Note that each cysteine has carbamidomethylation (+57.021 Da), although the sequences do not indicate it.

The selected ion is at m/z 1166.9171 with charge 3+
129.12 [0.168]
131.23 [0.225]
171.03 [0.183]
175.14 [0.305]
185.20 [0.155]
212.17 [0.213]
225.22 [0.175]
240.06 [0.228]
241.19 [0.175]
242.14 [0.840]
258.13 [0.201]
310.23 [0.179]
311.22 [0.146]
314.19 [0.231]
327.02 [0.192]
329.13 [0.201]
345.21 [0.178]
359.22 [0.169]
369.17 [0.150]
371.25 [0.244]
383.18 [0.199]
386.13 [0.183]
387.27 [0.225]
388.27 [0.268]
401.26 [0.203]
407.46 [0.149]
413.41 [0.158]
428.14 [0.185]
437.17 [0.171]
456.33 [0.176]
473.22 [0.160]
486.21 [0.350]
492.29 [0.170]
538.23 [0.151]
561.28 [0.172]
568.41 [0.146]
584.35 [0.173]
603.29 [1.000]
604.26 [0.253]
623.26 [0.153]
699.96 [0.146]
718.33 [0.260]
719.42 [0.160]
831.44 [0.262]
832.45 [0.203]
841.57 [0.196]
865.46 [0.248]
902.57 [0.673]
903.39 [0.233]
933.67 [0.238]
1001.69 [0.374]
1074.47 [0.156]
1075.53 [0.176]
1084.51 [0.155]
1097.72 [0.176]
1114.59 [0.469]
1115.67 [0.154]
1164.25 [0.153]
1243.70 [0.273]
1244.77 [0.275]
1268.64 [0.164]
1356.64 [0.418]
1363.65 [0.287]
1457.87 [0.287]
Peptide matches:
- IQEQSTSPDTSLGSTTPSSHTLELVALDSEVLR (very high)
Molecular formula: C147H244N40O58
Monoisotopic mass: 3497.7373 Da
Error: -2.2 ppm
Share of listed intensity explained: 47%
Cleavages seen: 16 of 32
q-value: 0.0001
Organism: Homo sapiens
Residues whose order the peaks leave open: I1-Q2, Q4-S7, P8-T16, P17-S18, S19-H20, S29-E30, V31-L32
Assignments:
ion	m/z
y1	175.14
b2	242.14
b3	371.25
y3	387.27
y5	603.29
y5 13C	604.26
y6	718.33
y7	831.44
y15(2+)	841.57
y8	902.57
y8 13C	903.39
y17(2+)	933.67
y9	1001.69
y21-H2O(2+) or y10-NH3	1097.72
y10	1114.59
y10 13C	1115.67
y11	1243.70
y12	1356.64
y26(2+)	1363.65
y13	1457.87

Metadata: The sample comes from Homo sapiens. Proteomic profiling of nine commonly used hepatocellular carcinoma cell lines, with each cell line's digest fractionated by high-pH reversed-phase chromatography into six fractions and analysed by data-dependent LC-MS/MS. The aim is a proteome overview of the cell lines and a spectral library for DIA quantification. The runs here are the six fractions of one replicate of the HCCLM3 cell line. Experimental condition: run type: fraction series; strain: HCCLM3; material: cultured cells; health: hepatocellular carcinoma; medium: DMEM with 10% fetal bovine serum; extract: whole-cell lysate tryptic peptides, high-pH reversed-phase fractionated; fraction: 4. Digested with trypsin. Setup: Q Exactive HF, HCD. The fragment scans are low resolution (about ±0.5 m/z).